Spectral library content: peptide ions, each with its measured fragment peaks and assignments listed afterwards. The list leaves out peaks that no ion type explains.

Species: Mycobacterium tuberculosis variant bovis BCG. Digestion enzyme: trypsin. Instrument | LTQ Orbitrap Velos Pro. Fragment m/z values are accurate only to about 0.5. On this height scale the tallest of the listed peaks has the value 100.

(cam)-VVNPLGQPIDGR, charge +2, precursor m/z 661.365
228.15	18.7 a2
232.14	3.9 y2
256.16	15.1 b2
347.17	3.5 y3
370.23	35.4 b3
371.24	3.3 b3 isotope
467.29	2.1 b4
476.89	4.8 y9++
533.89	35.3 y10++
552.39	4.6 a5
557.34	51.3 y5
558.36	6.8 y5 isotope
580.27	11.1 b5
581.38	2.3 b5 isotope
583.45	3.0 y11++
620.42	2.1 b6-NH3
637.40	9.0 b6
638.55	3.8 b6 isotope
685.39	7.6 y6
686.43	2.1 y6 isotope
742.42	28.0 y7
743.40	6.3 y7 isotope
748.40	3.2 b7-NH3
765.44	27.0 b7
766.48	6.7 b7 isotope
855.50	3.7 y8
952.57	100.0 y9
953.56	32.8 y9 isotope
975.63	3.5 b9
1066.61	89.9 y10
1067.61	30.4 y10 isotope
1090.59	3.1 b10
ID confidence: 85%

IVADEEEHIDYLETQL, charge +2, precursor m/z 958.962
361.13	23.1 y3
472.25	17.3 y4-H2O
490.35	16.9 y4
585.27	8.4 y5-H2O
603.44	21.5 y5
714.47	8.7 b12++
766.38	7.8 y6
779.07	24.6 b13++
844.01	10.0 y14-H2O++
893.55	76.5 b15++ or y15-H2O++
923.28	11.5 b8
924.29	7.6 b8 isotope
1036.49	15.6 b9
1151.58	34.2 b10
1152.57	18.9 b10 isotope
1314.52	66.5 b11
1315.53	42.3 b11 isotope
1427.63	100.0 b12
1428.67	67.5 b12 isotope
1556.67	64.8 b13
1557.65	53.0 b13 isotope
1657.69	15.8 b14
1658.76	14.2 b14 isotope
ID confidence: 99%